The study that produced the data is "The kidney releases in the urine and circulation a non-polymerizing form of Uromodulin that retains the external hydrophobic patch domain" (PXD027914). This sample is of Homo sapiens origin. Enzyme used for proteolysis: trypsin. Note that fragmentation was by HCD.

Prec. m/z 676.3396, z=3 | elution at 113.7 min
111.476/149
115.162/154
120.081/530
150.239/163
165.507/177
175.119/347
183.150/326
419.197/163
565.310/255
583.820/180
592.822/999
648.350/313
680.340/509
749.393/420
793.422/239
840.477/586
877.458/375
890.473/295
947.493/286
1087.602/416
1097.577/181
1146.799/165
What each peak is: 120.081 [imm(F)], 175.119 [y1], 583.820 [y11-H2O++], 592.822 [y11++], 648.350 [y6], 749.393 [y7], 877.458 [y8], 1087.602 [y10]
Interpretation: FC[Carbamidomethyl]TTFSVPPLQTTGPFAR 0.90
Elemental formula: C93H139N23O26S | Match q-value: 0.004 | Protein match: Cubilin (CUBN, O60494) | Species: Homo sapiens | Neutral mass: 2025.997 Da | Order taken from the database: F1-V7, P9-L10, T13-A17
Apparently also in the isolation window: LIRDVWGIEGPIDAAFTR, charge 3, m/z 677.03; its peaks: 565.310 [y5], 680.340 [y6], 793.422 [y7], 840.477 [b7], 890.473 [y8], 947.493 [y9]